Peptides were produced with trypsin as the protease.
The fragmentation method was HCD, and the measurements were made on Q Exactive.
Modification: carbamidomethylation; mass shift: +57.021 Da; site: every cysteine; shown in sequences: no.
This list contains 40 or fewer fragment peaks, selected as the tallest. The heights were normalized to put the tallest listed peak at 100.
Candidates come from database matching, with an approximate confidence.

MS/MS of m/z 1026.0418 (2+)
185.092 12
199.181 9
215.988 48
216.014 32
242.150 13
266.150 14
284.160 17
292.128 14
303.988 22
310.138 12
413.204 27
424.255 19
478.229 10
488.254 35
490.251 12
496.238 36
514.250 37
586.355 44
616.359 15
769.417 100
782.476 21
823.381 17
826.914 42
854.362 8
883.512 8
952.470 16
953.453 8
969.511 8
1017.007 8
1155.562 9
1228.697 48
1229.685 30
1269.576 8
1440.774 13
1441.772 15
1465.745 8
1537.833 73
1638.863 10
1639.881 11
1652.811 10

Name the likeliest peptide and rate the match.
PSVETPPDPTFTPVPIQTK, 0.99

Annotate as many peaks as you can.
y5 586.36, y7 782.48, y8 883.51, y11 1228.70, y13 1440.77, y14 1537.83, y14^2 769.42, y15 1638.86, b2 185.09, b3 284.16, b4 413.20, b5 514.25, b8 823.38, b3-H2O 266.15, b5-H2O 496.24, int. IQ 242.15, int. PPD 310.14, y13 isotope 1441.77

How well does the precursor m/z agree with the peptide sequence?
Theoretical m/z 1026.0384; mass error +3.3 ppm.

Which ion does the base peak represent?
The signal at m/z 769.417 is annotated y14^2: the last 14 residues (PPDPTFTPVPIQTK), charge 2+.